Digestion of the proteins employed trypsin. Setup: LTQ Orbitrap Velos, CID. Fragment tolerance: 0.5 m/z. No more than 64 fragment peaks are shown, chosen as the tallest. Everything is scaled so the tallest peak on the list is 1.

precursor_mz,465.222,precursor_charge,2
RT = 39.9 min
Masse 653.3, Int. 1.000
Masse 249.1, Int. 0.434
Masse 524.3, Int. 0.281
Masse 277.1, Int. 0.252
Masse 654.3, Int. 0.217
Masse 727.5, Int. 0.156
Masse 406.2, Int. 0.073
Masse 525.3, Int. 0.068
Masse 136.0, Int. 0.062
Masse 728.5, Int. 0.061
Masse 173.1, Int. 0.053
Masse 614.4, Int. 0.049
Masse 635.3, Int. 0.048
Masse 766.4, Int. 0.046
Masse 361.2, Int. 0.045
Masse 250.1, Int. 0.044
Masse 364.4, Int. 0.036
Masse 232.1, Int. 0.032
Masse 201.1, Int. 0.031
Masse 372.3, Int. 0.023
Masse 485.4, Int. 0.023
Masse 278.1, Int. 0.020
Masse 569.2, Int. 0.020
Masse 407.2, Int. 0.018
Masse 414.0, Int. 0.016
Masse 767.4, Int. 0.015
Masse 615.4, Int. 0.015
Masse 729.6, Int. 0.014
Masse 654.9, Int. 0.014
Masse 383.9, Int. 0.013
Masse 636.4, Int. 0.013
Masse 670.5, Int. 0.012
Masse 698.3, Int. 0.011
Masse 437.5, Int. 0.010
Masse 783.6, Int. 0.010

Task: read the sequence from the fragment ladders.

The precursor's neutral mass is 928.429 Da, given m/z 465.222 and charge 2+.

With water plus a proton (19.018) as the starting point, the y ladder from the C-terminus reads:
y2 232.1: +213.1 = possibly G + R, or N + V
y3 361.2: +129.1 = E
y4 524.3: +163.1 = Y
y5 653.3: +129.0 = E
y6 766.4: +113.1 = L/I
Last y ion to whole peptide (MH+): 163.0 = Y

b series, read from the N-terminus, beginning at a proton (1.007):
b2 277.1: +276.1 = possibly E + F, or E + M(+15.99), or L/I + Y
b3 406.2: +129.1 = E
b5 698.3: +292.1 = possibly E + Y
Last b -> MH+ - H2O (whole peptide): 213.1 = possibly G + R, or N + V

Together the steps give YLEYE[gap 213.1], with each open stretch written as its mass. Any L could be I.

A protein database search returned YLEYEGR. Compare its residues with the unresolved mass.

213.1 Da is GR, whose residues add up to 213.123.
Total: 928.429 Da calculated, 928.429 Da from the precursor.

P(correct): 99%
Marked peaks: {"232.1": "y2", "249.1": "a2", "277.1": "b2", "361.2": "y3", "406.2": "b3", "407.2": "b3 13C", "524.3": "y4", "525.3": "y4 13C", "635.3": "y5-H2O", "653.3": "y5", "654.3": "y5 13C", "698.3": "b5", "766.4": "y6", "767.4": "y6 13C"}